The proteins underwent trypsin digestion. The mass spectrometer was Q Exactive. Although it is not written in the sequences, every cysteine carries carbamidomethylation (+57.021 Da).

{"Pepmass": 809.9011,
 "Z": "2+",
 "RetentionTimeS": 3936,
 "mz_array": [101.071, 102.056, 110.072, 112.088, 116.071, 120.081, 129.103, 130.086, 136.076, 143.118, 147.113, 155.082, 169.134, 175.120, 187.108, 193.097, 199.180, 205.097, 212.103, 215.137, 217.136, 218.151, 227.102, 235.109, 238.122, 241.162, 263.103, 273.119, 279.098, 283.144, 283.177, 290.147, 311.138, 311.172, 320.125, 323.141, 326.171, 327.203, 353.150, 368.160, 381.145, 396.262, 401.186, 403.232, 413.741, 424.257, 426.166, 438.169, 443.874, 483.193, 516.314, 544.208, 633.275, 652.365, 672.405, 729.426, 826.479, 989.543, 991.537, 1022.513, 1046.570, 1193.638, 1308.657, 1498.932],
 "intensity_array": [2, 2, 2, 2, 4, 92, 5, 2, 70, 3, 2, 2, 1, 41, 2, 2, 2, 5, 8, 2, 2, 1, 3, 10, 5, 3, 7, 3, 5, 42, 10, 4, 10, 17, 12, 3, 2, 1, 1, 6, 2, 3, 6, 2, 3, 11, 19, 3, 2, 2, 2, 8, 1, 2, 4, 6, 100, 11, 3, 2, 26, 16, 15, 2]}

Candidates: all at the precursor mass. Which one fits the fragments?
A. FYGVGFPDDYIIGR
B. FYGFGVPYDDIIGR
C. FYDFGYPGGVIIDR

The answer is C, FYDFGYPGGVIIDR.

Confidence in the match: secure, 99%
What each peak is:
m/z 112.088: imm. R-NH3
m/z 120.081: imm. F
m/z 136.076: imm. Y
m/z 155.082: int. PG
m/z 175.120: y1
m/z 205.097: int. FG
m/z 212.103: int. PGG
m/z 235.109: int. DF-CO
m/z 263.103: int. DF
m/z 273.119: y2-NH3
m/z 279.098: int. YD
m/z 283.144: a2
m/z 290.147: y2
m/z 311.138: b2
m/z 311.172: int. PGGV
m/z 320.125: int. DFG
m/z 327.203: int. GGVI
m/z 368.160: int. FGY
m/z 403.232: y3
m/z 413.741: y8 2+
m/z 424.257: int. PGGVI
m/z 426.166: b3
m/z 516.314: y4
m/z 672.405: y6
m/z 729.426: y7
m/z 826.479: y8
m/z 989.543: y9
m/z 1046.570: y10
m/z 1193.638: y11
m/z 1308.657: y12